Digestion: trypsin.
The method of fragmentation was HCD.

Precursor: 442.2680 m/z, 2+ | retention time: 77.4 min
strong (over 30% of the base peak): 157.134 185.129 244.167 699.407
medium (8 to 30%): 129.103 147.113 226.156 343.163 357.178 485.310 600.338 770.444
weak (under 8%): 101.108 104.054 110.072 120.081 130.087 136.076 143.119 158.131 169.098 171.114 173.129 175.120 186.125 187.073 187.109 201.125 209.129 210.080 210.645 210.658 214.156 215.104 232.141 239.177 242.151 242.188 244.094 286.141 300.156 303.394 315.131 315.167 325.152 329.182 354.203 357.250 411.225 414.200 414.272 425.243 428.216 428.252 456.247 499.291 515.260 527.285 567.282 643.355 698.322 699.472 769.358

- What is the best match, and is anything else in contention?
  LAVDAGIPK 0.99

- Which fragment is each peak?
  Imm-K (101.108), y1-H2O (129.103), y1-NH3 (130.087), int. AV-CO (143.119), y1 (147.113), a2 (157.134), int. AV (171.114), b2 (185.129), int. DA (187.073), int. VD-CO (187.109), int. VD (215.104), y2-H2O (226.156), int. AGI (242.151), int. DAG (244.094), y2 (244.167), int. AVD (286.141), int. VDAG (343.163), int. AVDA (357.178), y3 (357.250), y4 (414.272), y5 (485.310), a6 (499.291), b6 (527.285), y6 (600.338), y7 (699.407), y8 (770.444)

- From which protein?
  Succinate-semialdehyde dehydrogenase (Ssadh, Q9VBP6), residues 216 to 224.

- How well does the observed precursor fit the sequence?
  The calculated m/z is 442.2660, so the error is +4.5 ppm.

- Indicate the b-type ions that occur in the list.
  b2 and b6.